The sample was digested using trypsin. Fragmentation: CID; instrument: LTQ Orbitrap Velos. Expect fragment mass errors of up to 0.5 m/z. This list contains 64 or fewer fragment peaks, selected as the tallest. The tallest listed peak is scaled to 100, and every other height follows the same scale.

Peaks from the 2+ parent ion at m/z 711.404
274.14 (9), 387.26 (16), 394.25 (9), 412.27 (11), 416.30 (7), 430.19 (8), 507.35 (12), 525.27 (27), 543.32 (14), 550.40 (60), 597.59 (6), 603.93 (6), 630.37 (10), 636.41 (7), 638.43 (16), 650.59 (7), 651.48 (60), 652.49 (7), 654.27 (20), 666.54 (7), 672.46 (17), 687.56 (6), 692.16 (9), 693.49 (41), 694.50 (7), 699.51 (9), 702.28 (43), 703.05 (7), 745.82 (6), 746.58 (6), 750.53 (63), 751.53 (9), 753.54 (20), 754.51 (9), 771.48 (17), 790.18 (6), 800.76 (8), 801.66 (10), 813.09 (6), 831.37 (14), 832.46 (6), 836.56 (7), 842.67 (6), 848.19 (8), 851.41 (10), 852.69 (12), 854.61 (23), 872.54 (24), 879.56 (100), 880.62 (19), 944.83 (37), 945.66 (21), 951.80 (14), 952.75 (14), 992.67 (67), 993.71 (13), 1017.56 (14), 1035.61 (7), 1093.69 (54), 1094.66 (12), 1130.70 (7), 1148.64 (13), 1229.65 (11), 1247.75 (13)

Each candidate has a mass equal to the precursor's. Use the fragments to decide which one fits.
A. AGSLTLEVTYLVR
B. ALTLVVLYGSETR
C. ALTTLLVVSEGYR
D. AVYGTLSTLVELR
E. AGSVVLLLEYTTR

The answer is AGSLTLEVTYLVR, option A.

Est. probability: 99%
Identified fragments: 274.14 y2 | 387.26 y3 | 550.40 y4 | 651.48 y5 | 750.53 y6 | 879.56 y7 | 992.67 y8 | 1093.69 y9 | 603.93 y10++ | 430.19 b5 | 543.32 b6 | 672.46 b7 | 771.48 b8 | 872.54 b9 | 1035.61 b10 | 1148.64 b11 | 1247.75 b12 | 638.43 y11-H2O++ | 412.27 b5-H2O | 525.27 b6-H2O | 753.54 b8-H2O | 854.61 b9-H2O | 1017.56 b10-H2O | 1130.70 b11-H2O | 1229.65 b12-H2O | 702.28 precursor-H2O++ | 652.49 y5 iso1 | 751.53 y6 iso1 | 754.51 b8-H2O iso1 | 880.62 y7 iso1 | 993.71 y8 iso1 | 1094.66 y9 iso1